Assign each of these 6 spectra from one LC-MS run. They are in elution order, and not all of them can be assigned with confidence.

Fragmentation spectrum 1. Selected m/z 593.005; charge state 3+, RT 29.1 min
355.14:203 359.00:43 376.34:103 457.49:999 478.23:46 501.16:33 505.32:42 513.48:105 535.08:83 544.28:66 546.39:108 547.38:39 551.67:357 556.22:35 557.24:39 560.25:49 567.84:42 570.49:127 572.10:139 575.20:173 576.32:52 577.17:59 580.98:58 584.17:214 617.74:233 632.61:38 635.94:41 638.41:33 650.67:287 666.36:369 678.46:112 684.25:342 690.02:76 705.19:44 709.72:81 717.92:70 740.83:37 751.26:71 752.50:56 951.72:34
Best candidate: no confident match

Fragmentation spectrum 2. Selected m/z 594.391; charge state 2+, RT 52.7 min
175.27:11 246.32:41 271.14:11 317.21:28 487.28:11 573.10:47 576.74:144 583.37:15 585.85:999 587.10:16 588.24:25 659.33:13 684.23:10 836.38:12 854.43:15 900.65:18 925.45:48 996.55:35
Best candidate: unknown

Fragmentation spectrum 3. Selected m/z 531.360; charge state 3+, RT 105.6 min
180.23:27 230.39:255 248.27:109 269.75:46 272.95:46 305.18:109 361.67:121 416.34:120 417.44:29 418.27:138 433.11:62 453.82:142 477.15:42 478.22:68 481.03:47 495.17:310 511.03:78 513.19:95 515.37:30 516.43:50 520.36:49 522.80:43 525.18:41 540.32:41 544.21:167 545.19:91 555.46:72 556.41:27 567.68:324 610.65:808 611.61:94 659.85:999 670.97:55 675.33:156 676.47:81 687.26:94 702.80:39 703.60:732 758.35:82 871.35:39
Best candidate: none found

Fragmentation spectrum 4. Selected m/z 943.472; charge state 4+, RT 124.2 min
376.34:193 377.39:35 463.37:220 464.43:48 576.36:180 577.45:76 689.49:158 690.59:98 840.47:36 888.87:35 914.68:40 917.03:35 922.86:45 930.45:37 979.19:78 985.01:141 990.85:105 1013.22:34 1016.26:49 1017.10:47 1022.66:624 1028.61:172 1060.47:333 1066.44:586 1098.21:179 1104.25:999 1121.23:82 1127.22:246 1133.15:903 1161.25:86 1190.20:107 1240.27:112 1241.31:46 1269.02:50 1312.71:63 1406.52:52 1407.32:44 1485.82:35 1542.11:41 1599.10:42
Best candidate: no reliable match

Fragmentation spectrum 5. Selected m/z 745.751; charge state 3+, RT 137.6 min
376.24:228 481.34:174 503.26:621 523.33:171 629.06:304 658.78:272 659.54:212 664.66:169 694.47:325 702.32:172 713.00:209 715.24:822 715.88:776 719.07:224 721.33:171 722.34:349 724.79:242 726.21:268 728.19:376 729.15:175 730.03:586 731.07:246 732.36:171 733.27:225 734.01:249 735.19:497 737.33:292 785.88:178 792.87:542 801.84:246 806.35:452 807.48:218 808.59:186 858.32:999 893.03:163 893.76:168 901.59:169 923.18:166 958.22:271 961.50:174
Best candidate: (+229.16)-EVQYIVLQNIATMSIQR
Conf.: 90%
Other candidates: n/a
From protein: AP-3 complex subunit beta-1 (AP3B1, O00203)
Explained peaks:
503.26  y4
658.78  b9^2
715.24  b10^2
721.33  a4
732.36  b4-17
735.19  y6
801.84  b12^2
806.35  y7
807.48  y7+i
958.22  b15-18^2
961.50  b6

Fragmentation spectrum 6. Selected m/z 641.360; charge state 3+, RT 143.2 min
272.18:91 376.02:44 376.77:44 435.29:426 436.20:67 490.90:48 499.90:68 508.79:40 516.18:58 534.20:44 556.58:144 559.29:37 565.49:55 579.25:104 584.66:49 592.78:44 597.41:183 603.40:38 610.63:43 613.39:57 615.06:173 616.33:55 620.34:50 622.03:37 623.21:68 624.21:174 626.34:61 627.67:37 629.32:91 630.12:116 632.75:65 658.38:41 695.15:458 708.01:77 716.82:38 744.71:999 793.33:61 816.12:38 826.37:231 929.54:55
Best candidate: (+229.16)-SLSDALISLQMVYPR
Conf.: 95%
Other candidates: n/a
From protein: Nck-associated protein 1 (NCKAP1, Q9Y2A7)
Explained peaks:
272.18  y2
435.29  y3
436.20  y3+i
499.90  b8-18^2
508.79  b8^2
556.58  b9-18^2
565.49  b9^2
620.34  b10-18^2
629.32  b10^2
695.15  b11^2
744.71  b12^2
793.33  y6
826.37  b13^2
929.54  b7

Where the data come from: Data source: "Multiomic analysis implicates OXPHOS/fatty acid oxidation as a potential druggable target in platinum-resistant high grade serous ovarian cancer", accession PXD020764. The material is from Homo sapiens. Paired high grade serous ovarian cancer cell lines taken from three patients before and after acquiring platinum resistance were treated with carboplatin (8 and 24 hours) or vehicle, in biological triplicate, and profiled by multiomics to find pathways linked to resistance. These runs are the acetylome of the cell lines, multiplexed as six TMT-10plex groups, each with a pooled bridge channel. Sample conditions: material: cells; health: high grade serous ovarian cancer; extract: acetyl-lysine peptide enrichment (acetylome); multiplexed conditions: cell line pairs (platinum-sensitive and resistant), carboplatin 8 h, 24 h or vehicle, plus bridge channel. Protease: trypsin. Instrument = Orbitrap Fusion; fragmentation = CID. Fragment m/z values are accurate only to about 0.5.